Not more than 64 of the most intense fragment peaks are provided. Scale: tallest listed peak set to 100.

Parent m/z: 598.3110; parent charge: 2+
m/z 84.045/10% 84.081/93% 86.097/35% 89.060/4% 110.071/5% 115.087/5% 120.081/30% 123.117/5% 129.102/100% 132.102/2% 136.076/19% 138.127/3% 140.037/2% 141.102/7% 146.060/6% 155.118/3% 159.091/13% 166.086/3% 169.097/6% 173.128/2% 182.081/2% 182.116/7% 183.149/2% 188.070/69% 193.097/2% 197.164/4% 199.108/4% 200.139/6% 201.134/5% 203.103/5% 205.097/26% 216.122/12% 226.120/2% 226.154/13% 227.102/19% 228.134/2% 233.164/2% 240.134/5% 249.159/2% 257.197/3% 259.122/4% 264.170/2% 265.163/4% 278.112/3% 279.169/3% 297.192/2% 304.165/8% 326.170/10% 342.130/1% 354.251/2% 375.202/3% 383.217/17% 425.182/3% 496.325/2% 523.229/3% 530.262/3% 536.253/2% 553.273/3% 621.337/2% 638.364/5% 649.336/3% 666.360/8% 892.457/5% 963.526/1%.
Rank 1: KYNFIPEVW
Confidence: confident, 99%
Chemical formula: C60H82N12O14; Monoisotopic mass: 1194.6073 Da; Error: +0.1 ppm; Explained intensity: 43%; Bonds covered: 4 of 8; Protein: Serine/threonine-protein kinase Chk2 (CHEK2, O96017); Location: 444-452; Observed mass: 1194.607 Da
Peaks accounted for: 205.097 [y1] | 304.165 [y2] | 530.262 [y4] | 553.273 [b4] | 666.360 [b5] | 892.457 [b7] | 536.253 [b4-NH3] | 649.336 [b5-NH3] | 264.170 [a2] | 638.364 [a5] | 326.170 [int(PEV)] | 375.202 [int(NFI)] | 425.182 [int(YNF)] | 84.045 [imm E-H2O] | 84.081 [imm K-NH3] | 86.097 [imm L/I] | 120.081 [imm F] | 136.076 [imm Y] | 159.091 [imm W]

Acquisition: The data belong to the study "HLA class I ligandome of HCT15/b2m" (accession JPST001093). Material from Homo sapiens was analysed. The analysis was done without digesting the sample with a protease. The experiment used Q Exactive as its mass spectrometer.